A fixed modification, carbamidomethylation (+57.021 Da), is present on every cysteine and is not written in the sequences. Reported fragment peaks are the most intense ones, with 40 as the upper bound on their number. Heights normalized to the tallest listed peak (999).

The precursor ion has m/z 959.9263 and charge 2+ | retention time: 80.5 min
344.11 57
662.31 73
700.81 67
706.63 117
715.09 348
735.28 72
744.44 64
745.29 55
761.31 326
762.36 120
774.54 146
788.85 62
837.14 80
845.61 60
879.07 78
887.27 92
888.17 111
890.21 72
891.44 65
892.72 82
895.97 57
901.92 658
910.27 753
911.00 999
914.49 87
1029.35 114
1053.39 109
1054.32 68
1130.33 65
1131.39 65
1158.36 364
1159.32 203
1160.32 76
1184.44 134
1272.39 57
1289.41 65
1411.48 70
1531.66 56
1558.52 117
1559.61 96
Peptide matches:
  [+42.0106]-STTSCRMYENRFPEV, 99%
Error: +1.6 ppm
Intensity explained: 38%
Bonds covered: 7 of 14
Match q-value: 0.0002
Protein match: Eukaryotic translation initiation factor 2 subunit alpha (tif211, P56286)
Position in protein: 2-16
Observed mass: 1917.838 Da
Order not fixed by the main ion series: S1-R6, P13-V15
Labelled peaks: {"y3": 344.11, "y6": 761.31, "y7": 890.21, "y8": 1053.39, "y9": 1184.44, "b6": 735.28, "b8": 1029.35, "b9": 1158.36, "b10": 1272.39, "b11²⁺": 715.09, "b11-NH3": 1411.48, "b12-NH3": 1558.52, "a9": 1130.33, "y6 13C": 762.36, "y8 13C": 1054.32, "b9 13C": 1159.32, "b12-NH3 13C": 1559.61}

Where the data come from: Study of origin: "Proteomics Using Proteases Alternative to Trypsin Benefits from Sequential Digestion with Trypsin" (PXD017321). The origin of the sample is Schizosaccharomyces pombe OY26. Sample conditions: strain: oy26; material: whole cell lysate; extract: in-gel digest with AspN. Digestion enzyme: Asp-N. How were the spectra acquired? On LTQ Orbitrap Elite, using CID. Fragments were measured at unit resolution, so match them within 0.5 m/z.